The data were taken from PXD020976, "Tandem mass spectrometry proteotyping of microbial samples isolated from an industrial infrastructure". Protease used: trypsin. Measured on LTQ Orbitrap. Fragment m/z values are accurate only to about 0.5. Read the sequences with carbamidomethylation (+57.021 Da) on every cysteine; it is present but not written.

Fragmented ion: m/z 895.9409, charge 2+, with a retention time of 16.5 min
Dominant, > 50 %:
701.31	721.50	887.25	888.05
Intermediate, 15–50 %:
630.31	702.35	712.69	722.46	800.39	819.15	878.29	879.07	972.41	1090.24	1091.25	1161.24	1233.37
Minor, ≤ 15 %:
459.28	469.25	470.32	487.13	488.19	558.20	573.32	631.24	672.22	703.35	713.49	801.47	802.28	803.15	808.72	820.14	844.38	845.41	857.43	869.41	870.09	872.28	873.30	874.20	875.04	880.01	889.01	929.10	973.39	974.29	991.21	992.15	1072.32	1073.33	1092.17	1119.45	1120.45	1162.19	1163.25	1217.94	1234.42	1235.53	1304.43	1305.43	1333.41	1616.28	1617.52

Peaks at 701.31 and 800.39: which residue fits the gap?
The spacing of 99.08 matches valine (V), whose residue mass is 99.07.

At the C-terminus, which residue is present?
Arginine, R.

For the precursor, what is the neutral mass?
By the relation M = (m/z − 1.00728) × 2, M is 1789.867 Da.

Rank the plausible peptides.
WYHANFATVAGNGNLR (confident, 99%)

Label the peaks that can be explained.
721.50 -> y14++; 701.31 -> y7; 630.31 -> y6; 1090.24 -> b9; 972.41 -> y10; 1161.24 -> b10; 1233.37 -> y12; 1091.25 -> b9 M+1; 702.35 -> y7 M+1; 819.15 -> b6; 800.39 -> y8; 1234.42 -> y12 M+1; 1304.43 -> y13; 1119.45 -> y11; 873.30 -> b7-NH3; 1162.19 -> b10 M+1; 487.13 -> b3; 631.24 -> y6 M+1; 1305.43 -> y13 M+1; 820.14 -> b6 M+1; 1072.32 -> b9-H2O; 801.47 -> y8 M+1; 803.15 -> y15++; 991.21 -> b8; 672.22 -> b5; 1120.45 -> y11 M+1; 874.20 -> b7-NH3 M+1; 558.20 -> b4; 573.32 -> y5; 872.28 -> b7-H2O; 469.25 -> b3-H2O; 488.19 -> b3 M+1; 992.15 -> b8 M+1

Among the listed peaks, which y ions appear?
y5, y6, y7, y8, y10, y11, y12, y13, y14 and y15.

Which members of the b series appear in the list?
b3, b4, b5, b6, b8, b9 and b10.